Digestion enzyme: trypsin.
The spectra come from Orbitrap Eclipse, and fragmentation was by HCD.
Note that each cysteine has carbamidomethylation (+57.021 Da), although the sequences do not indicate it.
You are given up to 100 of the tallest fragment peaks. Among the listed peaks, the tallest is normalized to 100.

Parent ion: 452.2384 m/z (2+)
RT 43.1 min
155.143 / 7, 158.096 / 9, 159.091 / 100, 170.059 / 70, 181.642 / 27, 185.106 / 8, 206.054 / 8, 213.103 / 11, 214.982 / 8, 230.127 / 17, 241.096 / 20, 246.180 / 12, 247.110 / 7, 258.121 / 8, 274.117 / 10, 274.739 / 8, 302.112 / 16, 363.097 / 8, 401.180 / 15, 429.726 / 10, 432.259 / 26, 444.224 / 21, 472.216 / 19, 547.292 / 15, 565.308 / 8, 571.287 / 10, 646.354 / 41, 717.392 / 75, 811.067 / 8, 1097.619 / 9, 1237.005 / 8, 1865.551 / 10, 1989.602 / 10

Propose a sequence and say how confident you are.
1. WAVDWVK	almost certain

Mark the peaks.
159.091 (imm(W)) | 230.127 (a2) | 246.180 (y2) | 258.121 (b2) | 274.117 (internal DW-CO) | 302.112 (internal DW) | 401.180 (internal VDW) | 432.259 (y3) | 444.224 (a4) | 472.216 (b4) | 547.292 (y4) | 646.354 (y5) | 717.392 (y6)

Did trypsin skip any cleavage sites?
No site was missed.